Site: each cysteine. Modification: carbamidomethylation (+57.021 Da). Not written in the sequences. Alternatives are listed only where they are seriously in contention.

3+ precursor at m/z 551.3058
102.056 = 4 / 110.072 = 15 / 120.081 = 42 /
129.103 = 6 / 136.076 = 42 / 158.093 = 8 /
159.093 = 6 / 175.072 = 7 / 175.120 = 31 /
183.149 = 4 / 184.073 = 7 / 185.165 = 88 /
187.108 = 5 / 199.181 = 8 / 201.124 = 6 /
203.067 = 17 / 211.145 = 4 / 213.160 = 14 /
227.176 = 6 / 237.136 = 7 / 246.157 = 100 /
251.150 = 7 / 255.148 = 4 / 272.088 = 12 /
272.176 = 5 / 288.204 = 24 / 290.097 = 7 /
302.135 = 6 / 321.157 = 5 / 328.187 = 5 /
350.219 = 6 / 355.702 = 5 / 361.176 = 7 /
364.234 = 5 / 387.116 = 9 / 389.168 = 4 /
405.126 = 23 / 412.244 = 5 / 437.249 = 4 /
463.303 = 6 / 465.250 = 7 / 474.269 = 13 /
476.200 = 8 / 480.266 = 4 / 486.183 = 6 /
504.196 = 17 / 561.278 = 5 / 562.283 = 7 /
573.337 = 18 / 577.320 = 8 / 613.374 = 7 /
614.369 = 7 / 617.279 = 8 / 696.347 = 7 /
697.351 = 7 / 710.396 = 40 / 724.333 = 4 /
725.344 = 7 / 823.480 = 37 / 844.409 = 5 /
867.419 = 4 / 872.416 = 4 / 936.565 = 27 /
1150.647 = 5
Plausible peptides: {"VIDSSDVILHVIDAR": "99%"}
Calculated mass: 1650.8941 Da; Matched intensity: 65%; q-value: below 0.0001; Protein's organism: Neurospora crassa; Order taken from the database: V1-I2, S4-D6, I12-D13
Identified fragments: 175.120 [y_1], 246.157 [y_2], 474.269 [y_4], 573.337 [y_5], 710.396 [y_6], 355.702 [y_6^2], 823.480 [y_7], 412.244 [y_7^2], 936.565 [y_8], 213.160 [b_2], 328.187 [b_3], 617.279 [b_6], 158.093 [y_1-NH3], 185.165 [a_2], 175.072 [internal SS], 199.181 [internal IL-CO], 203.067 [internal DS], 227.176 [internal IL], 237.136 [internal HV], 251.150 [internal LH], 272.088 [internal DSS-H2O], 290.097 [internal DSS], 302.135 [internal SDV], 350.219 [internal LHV], 364.234 [internal ILH], 389.168 [internal SSDV], 405.126 [internal DSSD], 463.303 [internal VILH], 465.250 [internal HVID], 110.072 [imm(H)]

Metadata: The sample was obtained from Neurospora crassa. Sample details: strain: FGSC 2489; genotype: wild type; medium: Vogel's salts, pre-grown on 2% sucrose; treatment: D-xylose; dose: 2 mM; time: 2 minute. Cleavage enzyme: trypsin. Instrument | Q Exactive.